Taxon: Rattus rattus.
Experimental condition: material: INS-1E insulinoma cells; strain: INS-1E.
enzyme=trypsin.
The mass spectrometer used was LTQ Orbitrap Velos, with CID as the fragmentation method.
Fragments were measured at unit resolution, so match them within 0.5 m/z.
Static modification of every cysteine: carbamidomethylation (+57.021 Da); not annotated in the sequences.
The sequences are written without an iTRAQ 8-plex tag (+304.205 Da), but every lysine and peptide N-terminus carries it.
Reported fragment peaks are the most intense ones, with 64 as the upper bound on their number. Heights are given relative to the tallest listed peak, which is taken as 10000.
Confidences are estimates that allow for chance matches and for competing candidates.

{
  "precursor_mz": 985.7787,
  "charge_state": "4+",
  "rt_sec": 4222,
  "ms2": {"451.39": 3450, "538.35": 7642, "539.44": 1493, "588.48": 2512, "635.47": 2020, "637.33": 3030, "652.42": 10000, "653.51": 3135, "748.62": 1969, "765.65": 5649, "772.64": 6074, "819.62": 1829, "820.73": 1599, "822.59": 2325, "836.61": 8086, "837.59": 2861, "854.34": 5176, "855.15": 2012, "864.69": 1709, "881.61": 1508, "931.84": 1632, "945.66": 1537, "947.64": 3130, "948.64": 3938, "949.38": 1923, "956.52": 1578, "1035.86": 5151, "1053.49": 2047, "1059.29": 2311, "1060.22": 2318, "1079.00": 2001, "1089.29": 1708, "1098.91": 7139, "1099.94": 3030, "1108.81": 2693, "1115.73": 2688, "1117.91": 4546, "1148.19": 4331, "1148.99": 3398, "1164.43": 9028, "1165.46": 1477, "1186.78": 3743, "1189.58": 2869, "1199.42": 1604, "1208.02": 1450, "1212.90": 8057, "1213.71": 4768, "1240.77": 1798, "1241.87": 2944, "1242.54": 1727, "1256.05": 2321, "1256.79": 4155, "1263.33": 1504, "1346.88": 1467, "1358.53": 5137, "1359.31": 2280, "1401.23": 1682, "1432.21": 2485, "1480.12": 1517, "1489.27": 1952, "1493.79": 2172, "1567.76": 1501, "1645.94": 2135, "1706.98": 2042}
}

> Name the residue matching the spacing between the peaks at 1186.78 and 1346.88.
That is a gap of 160.10, so it matches cysteine (C) with carbamidomethylation (residue mass 160.03).

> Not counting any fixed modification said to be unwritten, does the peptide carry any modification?
Yes, modified as follows: oxidation on M11 and oxidation on M20.

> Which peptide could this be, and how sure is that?
GIIAILDDACM(+15.99)NVGKVTDGM(+15.99)FLEALNSK, 99%

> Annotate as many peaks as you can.
451.39,y_1
538.35,y_2
652.42,y_3
765.65,y_4
836.61,y_5
1645.94,y_12
1089.29,y_14++
1117.91,y_15++
588.48,b_3
772.64,b_5
1115.73,b_8
1186.78,b_9
1346.88,b_10
1493.79,b_11
1706.98,b_13
1098.91,b_15++
1148.19,b_16++
1256.05,b_18++
1358.53,b_20++
1432.21,b_21++
635.47,y_3-NH3
748.62,y_4-NH3
819.62,y_5-NH3
947.64,y_6-H2O
948.64,y_6-NH3
1108.81,y_15-H2O++
539.44,y_2 iso1
653.51,y_3 iso1
837.59,y_5 iso1

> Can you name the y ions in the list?
y1, y2, y3, y4, y5, y12, y14 and y15.

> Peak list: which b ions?
b3, b5, b8, b9, b10, b11, b13, b15, b16, b18, b20 and b21.